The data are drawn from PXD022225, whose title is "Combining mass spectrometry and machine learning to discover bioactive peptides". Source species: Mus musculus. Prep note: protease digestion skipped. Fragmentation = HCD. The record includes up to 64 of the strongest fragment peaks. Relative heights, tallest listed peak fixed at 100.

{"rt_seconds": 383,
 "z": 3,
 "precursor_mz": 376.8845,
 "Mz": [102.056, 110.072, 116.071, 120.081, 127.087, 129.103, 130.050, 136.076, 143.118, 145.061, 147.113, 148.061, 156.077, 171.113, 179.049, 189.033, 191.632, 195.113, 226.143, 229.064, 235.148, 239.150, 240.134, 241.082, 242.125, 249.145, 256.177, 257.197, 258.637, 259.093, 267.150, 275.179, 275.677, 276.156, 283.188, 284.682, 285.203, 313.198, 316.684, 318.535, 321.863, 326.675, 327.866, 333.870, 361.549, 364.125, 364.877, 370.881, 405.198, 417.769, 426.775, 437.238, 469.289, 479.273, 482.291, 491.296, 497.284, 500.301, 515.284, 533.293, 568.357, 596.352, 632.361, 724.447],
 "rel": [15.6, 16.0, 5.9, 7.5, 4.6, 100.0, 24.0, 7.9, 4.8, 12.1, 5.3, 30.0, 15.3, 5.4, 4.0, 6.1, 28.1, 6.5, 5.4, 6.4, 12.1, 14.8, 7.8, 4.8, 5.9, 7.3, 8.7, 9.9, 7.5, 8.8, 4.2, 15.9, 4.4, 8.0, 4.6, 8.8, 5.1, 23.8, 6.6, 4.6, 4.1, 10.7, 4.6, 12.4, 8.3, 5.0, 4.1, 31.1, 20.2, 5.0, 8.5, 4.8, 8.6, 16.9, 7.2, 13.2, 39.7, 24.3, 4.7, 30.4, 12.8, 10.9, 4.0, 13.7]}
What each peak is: y1 +E at 148.061, y3 +KE at 405.198, y4 +K at 533.293, y4++ at 267.150, y5 +V at 632.361, y5++ at 316.684, y8++ +GPS at 437.238, y9++ +R at 515.284, b2 +VR at 256.177, b3 +G at 313.198, b5 +PS at 497.284, b5++ at 249.145, b6 +V at 596.352, b7 +K at 724.447, b8++ +K at 426.775, b9++ +E at 491.296, y1-H2O at 130.050, y2-H2O at 259.093, y4-NH3++ at 258.637, b2-NH3 at 239.150, b2-NH3++ at 120.081, b5-H2O at 479.273, b8-H2O++ at 417.769, b9-H2O++ at 482.291, a3 at 285.203, a5 at 469.289, a6 at 568.357, precursor-H2O+++ at 370.881, int. KK at 257.197, immonium E at 102.056
Possible peptides:
#1 VRGPSVKKEE [99%]
Intensity explained: 51%
Bonds covered: 8 of 9
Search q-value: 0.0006
Observed mass: 1127.632 Da
Order not fixed by the main ion series: P4-S5